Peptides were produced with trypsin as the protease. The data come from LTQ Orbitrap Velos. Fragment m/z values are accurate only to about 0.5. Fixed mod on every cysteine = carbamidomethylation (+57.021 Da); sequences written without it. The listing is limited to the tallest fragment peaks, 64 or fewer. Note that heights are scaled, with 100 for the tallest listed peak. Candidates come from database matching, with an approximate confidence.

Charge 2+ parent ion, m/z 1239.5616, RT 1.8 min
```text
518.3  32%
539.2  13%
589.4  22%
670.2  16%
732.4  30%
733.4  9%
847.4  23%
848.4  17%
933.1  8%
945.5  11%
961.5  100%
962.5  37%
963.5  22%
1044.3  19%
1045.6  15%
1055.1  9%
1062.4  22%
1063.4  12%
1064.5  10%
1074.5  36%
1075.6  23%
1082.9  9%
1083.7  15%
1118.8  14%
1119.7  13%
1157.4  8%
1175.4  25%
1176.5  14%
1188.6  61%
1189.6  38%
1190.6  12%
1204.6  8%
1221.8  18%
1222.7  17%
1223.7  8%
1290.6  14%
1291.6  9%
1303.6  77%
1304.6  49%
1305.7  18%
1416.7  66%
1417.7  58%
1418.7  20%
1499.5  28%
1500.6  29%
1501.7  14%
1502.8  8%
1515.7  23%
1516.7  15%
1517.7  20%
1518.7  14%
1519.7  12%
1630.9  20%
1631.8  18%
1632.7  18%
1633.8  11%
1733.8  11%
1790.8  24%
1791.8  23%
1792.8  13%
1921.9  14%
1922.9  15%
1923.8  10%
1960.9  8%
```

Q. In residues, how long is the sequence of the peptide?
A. 21 amino acid residues.

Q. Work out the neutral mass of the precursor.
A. The calculation (m/z − 1.00728) × 2 returns 2477.109 Da.

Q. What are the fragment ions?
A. 518.3 y4 | 589.4 y5 +A | 732.4 y6 +E[Methyl] | 847.4 y7 +D | 961.5 y8 +N | 1074.5 y9 +I | 1188.6 y10 +N | 1303.6 y11 +D | 1416.7 y12 +L | 1515.7 y13 +V | 1630.9 y14 +D | 1790.8 y15 +C | 1921.9 y16 +M | 1082.9 y18²⁺ +GW | 1062.4 b9 | 1290.6 b11 +LD | 1517.7 b13 +NI | 1960.9 b17 | 1045.6 y17-H2O²⁺ | 539.2 b5-H2O | 670.2 b6-H2O | 1044.3 b9-H2O | 1157.4 b10-H2O | 1500.6 b13-NH3 | 1175.4 b10 or y20²⁺ | 733.4 y6 13C | 962.5 y8 13C | 1063.4 b9 13C | 1075.6 y9 13C | 1189.6 y10 13C | 1291.6 b11 13C | 1304.6 y11 13C | 1417.7 y12 13C | 1501.7 b13-NH3 13C | 1516.7 y13 13C | 1518.7 b13 13C | 1791.8 y15 13C | 1922.9 y16 13C

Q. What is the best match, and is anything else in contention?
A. ELAGWMCDVLDNINDE[Methyl]ATIER - fairly confident, 85%